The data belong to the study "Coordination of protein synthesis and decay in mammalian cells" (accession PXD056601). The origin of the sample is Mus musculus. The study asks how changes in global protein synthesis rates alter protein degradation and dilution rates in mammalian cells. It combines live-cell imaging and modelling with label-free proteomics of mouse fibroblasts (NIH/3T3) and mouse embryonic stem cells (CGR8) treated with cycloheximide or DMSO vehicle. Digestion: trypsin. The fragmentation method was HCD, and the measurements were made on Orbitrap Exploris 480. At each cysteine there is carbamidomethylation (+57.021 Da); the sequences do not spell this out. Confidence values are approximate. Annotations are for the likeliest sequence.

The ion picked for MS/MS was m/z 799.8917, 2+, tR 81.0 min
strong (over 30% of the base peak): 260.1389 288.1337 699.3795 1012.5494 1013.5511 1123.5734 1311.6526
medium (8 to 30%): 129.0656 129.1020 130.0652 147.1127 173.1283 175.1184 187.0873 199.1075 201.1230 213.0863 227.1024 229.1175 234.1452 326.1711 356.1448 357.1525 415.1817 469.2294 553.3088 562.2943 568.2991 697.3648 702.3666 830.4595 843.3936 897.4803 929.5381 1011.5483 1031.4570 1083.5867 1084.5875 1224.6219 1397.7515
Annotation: 175.1184 = y1, 553.3088 = y5, 697.3648 = y7, 897.4803 = y9, 1123.5734 = y11, 562.2943 = y11^2+, 1224.6219 = y12, 1311.6526 = y13, 288.1337 = b2, 357.1525 = b3-H2O, 260.1389 = a2, 326.1711 = int. PEV, 415.1817 = int. STPE
Likeliest peptide: TWSTPEVTGSPPSPR
Est. probability: 0.99
Modifications: none; Monoisotopic mass: 1597.7736 Da; Bond coverage: 7 of 14; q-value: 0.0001; Taxon: Mus musculus; Neutral mass: 1597.769 Da; Residues whose order the peaks leave open: T1-W2, P5-E6, V7-T8, G9-S10, P11-P14